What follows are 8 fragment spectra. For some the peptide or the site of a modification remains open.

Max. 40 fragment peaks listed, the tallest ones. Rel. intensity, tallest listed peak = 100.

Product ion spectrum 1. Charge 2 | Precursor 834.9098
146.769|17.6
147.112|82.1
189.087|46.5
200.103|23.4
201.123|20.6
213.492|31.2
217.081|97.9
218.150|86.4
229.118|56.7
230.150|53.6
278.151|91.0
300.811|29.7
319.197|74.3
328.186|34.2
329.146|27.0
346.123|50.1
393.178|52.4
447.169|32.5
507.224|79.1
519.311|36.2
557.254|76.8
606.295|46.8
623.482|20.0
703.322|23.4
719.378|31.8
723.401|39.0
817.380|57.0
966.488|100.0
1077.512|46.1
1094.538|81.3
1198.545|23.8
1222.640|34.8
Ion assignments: y1 = 147.112; y2 = 218.150; y3 = 319.197; y5 = 519.311; y7 = 723.401; y9 = 966.488; y10 = 1094.538; y11 = 1222.640; b2 = 217.081; b3 = 346.123; b4 = 447.169; b6 = 703.322; y2-NH3 = 201.123; y10-NH3 = 1077.512; b5-H2O = 557.254; a2 = 189.087; int(TK) = 230.150
Proposed sequence: SEETKQNEGFSLTAK
Est. probability: 0.99
Monoisotopic mass: 1667.8002 Da
Mass error: +2.9 ppm
Matched intensity: 61%

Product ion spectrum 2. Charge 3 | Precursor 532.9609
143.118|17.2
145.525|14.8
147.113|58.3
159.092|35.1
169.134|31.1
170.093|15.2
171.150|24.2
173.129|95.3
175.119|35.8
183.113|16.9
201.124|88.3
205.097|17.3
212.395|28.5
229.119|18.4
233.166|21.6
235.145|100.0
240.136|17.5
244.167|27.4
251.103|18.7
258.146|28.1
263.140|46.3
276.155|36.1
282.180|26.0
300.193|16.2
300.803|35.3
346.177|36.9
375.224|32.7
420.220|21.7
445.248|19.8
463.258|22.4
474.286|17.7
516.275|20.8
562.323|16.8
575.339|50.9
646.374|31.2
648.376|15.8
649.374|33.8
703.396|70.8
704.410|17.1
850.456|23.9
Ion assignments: y1 = 147.113; y2 = 276.155; y3 = 375.224; y4 = 474.286; y5 = 575.339; y6 = 646.374; y7 = 703.396; y8 = 850.456; b2 = 263.140; b4 = 463.258; b5 = 562.323; y2-H2O = 258.146; b3-H2O = 346.177; b4-H2O = 445.248; a2 = 235.145; int(VT-CO) = 173.129; int(VT-H2O) = 183.113; int(VT) = 201.124; int(FG) = 205.097; int(VE) = 229.119; int(VTV-H2O) = 282.180; int(VTV) = 300.193
Proposed sequence: YVTVVANFGATVVEK
Est. probability: 0.99
Monoisotopic mass: 1595.8559 Da
Mass error: +3.1 ppm
Matched intensity: 67%

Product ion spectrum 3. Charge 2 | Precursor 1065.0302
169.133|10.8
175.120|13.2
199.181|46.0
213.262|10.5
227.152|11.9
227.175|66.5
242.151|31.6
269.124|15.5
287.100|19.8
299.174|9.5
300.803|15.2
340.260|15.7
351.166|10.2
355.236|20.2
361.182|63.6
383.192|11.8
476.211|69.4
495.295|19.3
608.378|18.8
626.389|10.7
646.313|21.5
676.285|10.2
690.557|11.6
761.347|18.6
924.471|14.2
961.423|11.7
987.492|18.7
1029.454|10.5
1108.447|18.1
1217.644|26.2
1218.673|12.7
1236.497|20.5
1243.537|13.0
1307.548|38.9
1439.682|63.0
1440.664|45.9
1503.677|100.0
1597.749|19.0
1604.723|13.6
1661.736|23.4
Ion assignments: y1 = 175.120; y3 = 361.182; y4 = 476.211; y6 = 646.313; y7 = 761.347; y9 = 961.423; y10 = 1108.447; y11 = 1236.497; y12 = 1307.548; y14 = 1503.677; y15 = 1604.723; y16 = 1661.736; b2 = 227.175; b3 = 340.260; b6 = 626.389; y14-CH4SO = 1439.682; y16-CH4SO = 1597.749; b6-H2O = 608.378; a2 = 199.181; int(LQ) = 242.151; int(LQG) = 299.174; int(LLQ) = 355.236
Proposed sequence: ILLQGTPVAQM[Oxidation]AEDAVDGER
Est. probability: 0.99
Monoisotopic mass: 2128.0470 Da
Mass error: -0.6 ppm
Matched intensity: 71%

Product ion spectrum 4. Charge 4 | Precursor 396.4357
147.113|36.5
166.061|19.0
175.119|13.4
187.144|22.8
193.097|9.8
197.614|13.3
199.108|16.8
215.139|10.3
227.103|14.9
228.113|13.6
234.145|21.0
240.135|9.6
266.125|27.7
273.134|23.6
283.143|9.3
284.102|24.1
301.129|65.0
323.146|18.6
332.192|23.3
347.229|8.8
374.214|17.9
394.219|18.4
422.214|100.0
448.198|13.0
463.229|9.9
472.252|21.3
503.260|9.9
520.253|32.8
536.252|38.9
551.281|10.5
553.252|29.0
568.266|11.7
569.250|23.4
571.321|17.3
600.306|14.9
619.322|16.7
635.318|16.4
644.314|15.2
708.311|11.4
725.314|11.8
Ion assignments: y1 = 147.113; y2 = 234.145; y3 = 347.229; y5 = 551.281; y10 2+ = 568.266; b3 = 448.198; a2 = 283.143
Proposed sequence: FYHPEKDDGM[Oxidation]LSK
Est. probability: 0.60
Also possible: FYHPDKEDGM[Oxidation]LSK, 0.40

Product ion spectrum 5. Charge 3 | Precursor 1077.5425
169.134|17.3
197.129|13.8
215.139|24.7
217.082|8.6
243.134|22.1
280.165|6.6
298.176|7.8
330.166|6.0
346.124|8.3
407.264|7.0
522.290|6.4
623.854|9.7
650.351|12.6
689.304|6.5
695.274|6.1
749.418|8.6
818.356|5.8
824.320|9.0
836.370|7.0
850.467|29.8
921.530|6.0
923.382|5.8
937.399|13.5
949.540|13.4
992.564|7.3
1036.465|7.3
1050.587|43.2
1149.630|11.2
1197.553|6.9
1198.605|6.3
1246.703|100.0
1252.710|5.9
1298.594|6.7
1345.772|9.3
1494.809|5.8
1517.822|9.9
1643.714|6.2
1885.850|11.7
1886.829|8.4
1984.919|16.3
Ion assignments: y3 = 407.264; y4 = 522.290; y5 = 650.351; y6 = 749.418; y7 = 850.467; y8 = 949.540; y9 = 1050.587; y11 = 1246.703; y11 2+ = 623.854; y12 = 1345.772; y14 = 1517.822; b2 = 243.134; b3 = 330.166; b6 = 689.304; b7 = 836.370; b17 = 1885.850; b18 = 1984.919; b7-H2O = 818.356; a2 = 215.139; int(VP-CO) = 169.134; int(VP) = 197.129; int(ES) = 217.082; int(PVT-H2O) = 280.165; int(PVT) = 298.176; int(ESE) = 346.124
Proposed sequence: LESEETFILEAHDAQGDVPVTVTVQDFLK
Est. probability: 0.99
Monoisotopic mass: 3229.6031 Da
Mass error: +0.8 ppm
Matched intensity: 79%

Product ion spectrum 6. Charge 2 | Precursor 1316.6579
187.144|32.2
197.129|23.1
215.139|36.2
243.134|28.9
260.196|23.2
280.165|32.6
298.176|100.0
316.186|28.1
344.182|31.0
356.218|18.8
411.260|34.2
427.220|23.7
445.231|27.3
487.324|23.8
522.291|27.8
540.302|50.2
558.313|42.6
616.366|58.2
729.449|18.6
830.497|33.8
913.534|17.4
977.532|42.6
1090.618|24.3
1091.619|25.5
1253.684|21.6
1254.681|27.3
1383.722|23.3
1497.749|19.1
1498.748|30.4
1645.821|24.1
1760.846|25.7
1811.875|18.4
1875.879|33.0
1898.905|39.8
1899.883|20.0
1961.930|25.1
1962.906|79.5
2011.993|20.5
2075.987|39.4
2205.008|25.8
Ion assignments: y2 = 260.196; y4 = 487.324; y5 = 616.366; y6 = 729.449; y7 = 830.497; y8 = 977.532; y9 = 1090.618; y10 = 1253.684; y12 = 1497.749; b2 = 215.139; b3 = 316.186; b5 = 558.313; y8-CH4SO = 913.534; b2-H2O = 197.129; b3-H2O = 298.176; b4-H2O = 411.260; b5-H2O = 540.302; a2 = 187.144; int(IE) = 243.134; int(TIE) = 344.182; int(IEL) = 356.218; int(TTIE) = 445.231; y9 13C = 1091.619; y10 13C = 1254.681; y12 13C = 1498.748
Proposed sequence: LTTIELSDDFDEYIM[Oxidation]TIEQVIK
Est. probability: 0.99
Monoisotopic mass: 2631.2877 Da
Mass error: +5.1 ppm
Matched intensity: 64%

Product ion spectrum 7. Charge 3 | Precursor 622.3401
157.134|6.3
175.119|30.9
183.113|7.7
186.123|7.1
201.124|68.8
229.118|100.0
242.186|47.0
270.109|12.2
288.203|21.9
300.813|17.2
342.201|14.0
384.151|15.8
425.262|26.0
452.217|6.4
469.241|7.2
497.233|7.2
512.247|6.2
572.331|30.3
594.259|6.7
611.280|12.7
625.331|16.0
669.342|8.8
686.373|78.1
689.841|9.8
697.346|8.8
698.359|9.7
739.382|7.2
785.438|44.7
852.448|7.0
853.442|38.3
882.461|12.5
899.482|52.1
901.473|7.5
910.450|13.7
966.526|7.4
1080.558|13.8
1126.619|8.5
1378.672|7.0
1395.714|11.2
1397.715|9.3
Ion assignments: y1 = 175.119; y2 = 288.203; y3 = 425.262; y4 = 572.331; y5 = 686.373; y6 = 785.438; y7 = 899.482; y9 = 1126.619; y12 = 1395.714; y12 2+ = 698.359; b2 = 229.118; b3 = 342.201; b8 = 853.442; b9 = 966.526; b10 = 1080.558; y5-NH3 = 669.342; y7-NH3 = 882.461; y12-NH3 = 1378.672; y12-NH3 2+ = 689.841; a2 = 201.124; int(LK) = 242.186; int(PGD) = 270.109; int(PGDN) = 384.151; int(PGDNL) = 497.233; int(PGDNLN) = 611.280
Proposed sequence: VELKPGDNLNVNFHLR
Est. probability: 0.99
Monoisotopic mass: 1863.9955 Da
Mass error: +1.6 ppm
Matched intensity: 84%

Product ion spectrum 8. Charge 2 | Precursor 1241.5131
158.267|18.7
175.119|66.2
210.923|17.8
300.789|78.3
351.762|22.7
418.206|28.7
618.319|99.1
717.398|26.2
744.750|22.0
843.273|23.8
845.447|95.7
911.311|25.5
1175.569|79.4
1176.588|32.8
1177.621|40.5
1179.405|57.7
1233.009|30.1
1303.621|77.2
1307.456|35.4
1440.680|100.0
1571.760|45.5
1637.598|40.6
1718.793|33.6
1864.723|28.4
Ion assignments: y1 = 175.119; y3 = 418.206; y5 = 618.319; y6 = 717.398; y7 = 845.447; y10 = 1175.569; y11 = 1303.621; y12 = 1440.680; y14 = 1718.793; b7 = 911.311; b9 = 1179.405; b10 = 1307.456; b13 = 1637.598; b15 = 1864.723; precursor-NH3 2+ = 1233.009
Proposed sequence: C[Carbamidomethyl]AEENC[Carbamidomethyl]FMHQSQDQVSLNER
Est. probability: 0.99
Monoisotopic mass: 2481.0107 Da
Mass error: +0.4 ppm
Matched intensity: 73%

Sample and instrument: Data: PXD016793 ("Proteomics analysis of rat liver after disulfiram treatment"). Sample from Rattus norvegicus. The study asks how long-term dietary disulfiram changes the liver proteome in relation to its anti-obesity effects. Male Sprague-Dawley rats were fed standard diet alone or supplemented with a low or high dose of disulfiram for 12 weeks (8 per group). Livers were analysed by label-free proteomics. The sample: strain: Sprague-Dawley; material: liver; treatment: disulfiram; dose: 100 mg/kg body weight; medium: standard diet; time: 12 weeks. Digestion enzyme: trypsin. Instrument used: Q Exactive. Fragmentation used: HCD.